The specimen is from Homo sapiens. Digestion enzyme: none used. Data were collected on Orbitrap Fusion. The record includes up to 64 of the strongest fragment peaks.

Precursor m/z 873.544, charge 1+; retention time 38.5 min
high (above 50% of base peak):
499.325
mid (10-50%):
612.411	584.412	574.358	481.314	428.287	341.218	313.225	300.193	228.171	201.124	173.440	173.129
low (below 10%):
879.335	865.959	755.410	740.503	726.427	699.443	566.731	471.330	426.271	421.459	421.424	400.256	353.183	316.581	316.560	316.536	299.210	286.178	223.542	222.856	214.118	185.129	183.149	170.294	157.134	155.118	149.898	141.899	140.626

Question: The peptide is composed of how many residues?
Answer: Residues: 9.

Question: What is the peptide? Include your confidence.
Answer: TVVKAISGV
ID confidence: near certain

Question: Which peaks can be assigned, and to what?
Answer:
mz,ion
574.358,y6
201.124,b2
300.193,b3
428.287,b4
499.325,b5
612.411,b6
699.443,b7
481.314,b5-H2O
173.129,a2
471.330,a5
584.412,a6
157.134,internal AI-CO
185.129,internal AI
228.171,internal VK
299.210,internal VKA
313.225,internal KAI
400.256,internal KAIS

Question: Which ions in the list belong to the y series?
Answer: y6.

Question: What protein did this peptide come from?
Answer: Eukaryotic translation initiation factor 2 subunit 3B (EIF2S3B, Q2VIR3), residues 56 to 64 (shared; other genes: 1).

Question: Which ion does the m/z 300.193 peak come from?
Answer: It is b3 at m/z 300.193: the first 3 residues (TVV), charge 1+.